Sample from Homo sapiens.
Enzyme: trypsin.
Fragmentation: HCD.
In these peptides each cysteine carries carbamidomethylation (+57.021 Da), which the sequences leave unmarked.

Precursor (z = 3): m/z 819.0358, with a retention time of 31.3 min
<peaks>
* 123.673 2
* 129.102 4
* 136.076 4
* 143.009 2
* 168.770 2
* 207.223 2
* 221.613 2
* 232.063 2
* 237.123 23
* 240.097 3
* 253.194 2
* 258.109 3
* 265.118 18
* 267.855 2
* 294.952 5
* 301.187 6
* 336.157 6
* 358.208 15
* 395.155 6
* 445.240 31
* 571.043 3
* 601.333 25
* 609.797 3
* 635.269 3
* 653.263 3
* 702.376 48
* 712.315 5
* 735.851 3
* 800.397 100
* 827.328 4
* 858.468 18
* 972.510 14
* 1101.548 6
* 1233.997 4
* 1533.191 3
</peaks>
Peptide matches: {"TYASTEQEQDAEENGVTGVSGPGK selected as M+1": "fairly confident, 90%"}
Mods: none | Molecular formula: C100H156N28O44 | Theoretical neutral mass: 2453.0830 Da | Taxon: Homo sapiens | Measured neutral mass: 2454.086 Da (M+1 peak) | Residues the ladder does not order: T1-Y2, S4-E12, G15-V16, G18-V19, P22-K24
Identified fragments:
mz,ion
702.376,y8
445.240,y5
601.333,y7
237.123,a2
265.118,b2
858.468,y10
358.208,y4
972.510,y11
301.187,y3
1101.548,y12
336.157,b3
136.076,Imm-Y
129.102,y1-H2O
635.269,b6-H2O
258.109,int(EQ)
240.097,int(EQ-H2O)